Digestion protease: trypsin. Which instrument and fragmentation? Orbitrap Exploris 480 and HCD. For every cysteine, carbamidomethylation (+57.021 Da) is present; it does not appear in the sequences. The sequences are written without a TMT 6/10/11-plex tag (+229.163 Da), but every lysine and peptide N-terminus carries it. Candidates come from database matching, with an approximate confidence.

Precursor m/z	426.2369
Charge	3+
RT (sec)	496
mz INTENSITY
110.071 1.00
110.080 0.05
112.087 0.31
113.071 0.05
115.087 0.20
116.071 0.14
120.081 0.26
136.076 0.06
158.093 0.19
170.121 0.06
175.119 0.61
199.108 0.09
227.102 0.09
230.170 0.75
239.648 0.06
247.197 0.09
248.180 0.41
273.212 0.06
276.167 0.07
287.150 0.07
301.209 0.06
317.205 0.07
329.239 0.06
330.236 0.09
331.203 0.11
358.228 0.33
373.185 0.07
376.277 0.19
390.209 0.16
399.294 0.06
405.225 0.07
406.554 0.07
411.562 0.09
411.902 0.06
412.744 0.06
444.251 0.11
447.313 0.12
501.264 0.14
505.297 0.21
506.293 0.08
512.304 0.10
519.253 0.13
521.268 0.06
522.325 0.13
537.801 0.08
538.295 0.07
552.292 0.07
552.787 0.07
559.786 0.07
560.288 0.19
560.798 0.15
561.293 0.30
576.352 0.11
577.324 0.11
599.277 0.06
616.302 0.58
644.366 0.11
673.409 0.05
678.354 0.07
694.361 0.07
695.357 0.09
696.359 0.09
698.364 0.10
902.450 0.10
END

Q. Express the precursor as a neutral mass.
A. (m/z − 1.00728) × 3 = 1275.689 Da.

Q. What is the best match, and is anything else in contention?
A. QFRPENTR
Estimated probability: 0.99

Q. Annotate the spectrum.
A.
R-NH3 immonium: 112.087
F immonium: 120.081
y1-NH3+: 158.093
y1+: 175.119
tag ion: 230.170
y2+: 276.167
a1+: 330.236
b3++: 331.203
b1+: 358.228
y3-NH3+: 373.185
y3+: 390.209
b5++: 444.251
b2+: 505.297
y4+: 519.253
y5-NH3+: 599.277
y5+: 616.302
b3-NH3+: 644.366
y7-NH3+: 902.450

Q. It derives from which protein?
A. Neuroserpin (SERPINI1, Q99574), residues 193 to 200.

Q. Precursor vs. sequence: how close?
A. The mass error is +0.2 ppm, as the calculated m/z is 426.2368.